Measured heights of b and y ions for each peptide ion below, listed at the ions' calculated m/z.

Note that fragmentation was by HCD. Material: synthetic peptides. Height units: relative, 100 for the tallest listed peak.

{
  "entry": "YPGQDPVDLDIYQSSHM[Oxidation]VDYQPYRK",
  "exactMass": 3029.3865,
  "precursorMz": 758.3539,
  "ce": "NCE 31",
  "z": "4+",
  "mzs": [147.113,261.123,282.169,427.730,446.203,466.277,561.230,563.330,608.295,676.824,691.389,720.340,720.346,757.352,763.856,827.886,854.452,872.378,909.417,965.959,969.479,985.463,1023.473,1100.490,1213.573,1215.583],
  "intensities": [13,6,9,4,11,5,48,100,5,10,12,14,14,22,22,21,31,49,41,8,13,5,17,55,14,9],
  "ann": ["y1","b2","y4++","y6++","b4","y3","b5","y4","y9++","y10++","y5","y11++","y17+++","b7","y12++","y13++","y6","b8","y14++","y15++","y7","b9","y16++","b10","b11","y9"]
}

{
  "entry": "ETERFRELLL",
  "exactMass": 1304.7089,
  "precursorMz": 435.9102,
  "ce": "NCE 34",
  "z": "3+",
  "mzs": [132.102,231.098,245.186,410.209,473.795,474.730,516.241,531.272,538.317,587.814,588.840,790.482,948.453,1061.537],
  "intensities": [64,2,5,21,2,100,1,64,6,19,15,1,1,4],
  "ann": ["y1","b2","y2","b6++","y7++","b7++","b4","b8++","y8++","b9++","y9++","y6","b7","b8"]
}

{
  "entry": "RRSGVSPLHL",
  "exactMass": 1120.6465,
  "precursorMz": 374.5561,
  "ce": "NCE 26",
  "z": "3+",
  "mzs": [132.102,157.108,200.624,240.152,269.161,278.669,283.668,322.185,370.712,382.245,427.254,479.298,495.783,566.330,740.416,853.500],
  "intensities": [3,1,1,1,10,1,1,5,6,1,100,1,14,1,1,1],
  "ann": ["y1","b2++","b3++","y4++","y2","b5++","y5++","b6++","b7++","y3","b8++","y4","b9++","y5","b7","b8"]
}

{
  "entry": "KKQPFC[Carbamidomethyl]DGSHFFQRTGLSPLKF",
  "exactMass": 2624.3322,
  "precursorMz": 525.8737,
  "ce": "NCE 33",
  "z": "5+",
  "mzs": [129.102,166.086,241.658,252.663,257.197,294.181,296.179,315.192,385.256,395.207,395.854,407.265,444.877,452.721,481.232,504.318,524.748,526.624,573.835,574.642,591.350,593.277,612.985,641.309,647.369,666.328,666.811,679.004,708.014,715.351,720.904,740.365,747.702,789.433,904.435,961.456,961.460,1048.488,1061.518],
  "intensities": [100,30,1,2,3,14,1,2,4,1,1,1,1,1,1,2,2,2,3,1,1,4,2,3,5,4,1,5,15,1,2,1,1,1,1,1,1,1,1],
  "ann": ["b2++","y1","b4++","y4++","b2","y2","y5++","b5++","b3","b6++","b10+++","y3","b11+++","b7++","b8++","y4","b9++","y13+++","y10++","y15+++","y5","b10++","y16+++","b16+++","y11++","y17+++","b11++","b17+++","b18+++","y18+++","y12++","b19+++","y19+++","y13++","b7","b8","b16++","b9","b18++"]
}